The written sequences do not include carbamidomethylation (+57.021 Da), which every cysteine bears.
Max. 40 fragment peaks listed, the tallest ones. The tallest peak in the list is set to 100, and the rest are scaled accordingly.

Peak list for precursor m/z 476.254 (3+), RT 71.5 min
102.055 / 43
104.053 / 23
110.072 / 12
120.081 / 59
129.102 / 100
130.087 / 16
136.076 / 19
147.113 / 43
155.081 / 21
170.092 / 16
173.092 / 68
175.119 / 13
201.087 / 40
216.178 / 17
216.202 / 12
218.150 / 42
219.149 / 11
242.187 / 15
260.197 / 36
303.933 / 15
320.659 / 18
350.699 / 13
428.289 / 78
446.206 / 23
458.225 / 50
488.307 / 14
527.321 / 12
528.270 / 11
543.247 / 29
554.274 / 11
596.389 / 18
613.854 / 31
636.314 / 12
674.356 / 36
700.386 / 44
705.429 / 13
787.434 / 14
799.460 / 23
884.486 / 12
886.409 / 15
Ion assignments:
147.11 → y(1)+ +K
260.20 → y(2)+ +L
428.29 → y(4)+ +PA
674.36 → y(6)+ +MD
787.43 → y(7)+ +L
884.49 → y(8)+ +P
446.21 → b(4)+
320.66 → b(6)++ +PP
129.10 → y(1)-H2O+
130.09 → y(1)-NH3+
242.19 → y(2)-H2O+
104.05 → imm. M
Candidate peptides:
1. AKDMPPLMDPALK, probability 0.99
Modified residues: none
Chemical formula: C63H107N15O18S2
Calculated monoisotopic mass: 1425.7360 Da
Backbone bonds with an ion: 7 of 12
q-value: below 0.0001

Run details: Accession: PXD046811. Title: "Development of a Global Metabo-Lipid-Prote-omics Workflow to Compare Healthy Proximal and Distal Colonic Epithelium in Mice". This sample is of Mus musculus origin. Experimental condition: genotype: wild type; health: healthy. Proteins were cut into peptides with trypsin. The spectra come from Q Exactive HF-X, and fragmentation was by HCD.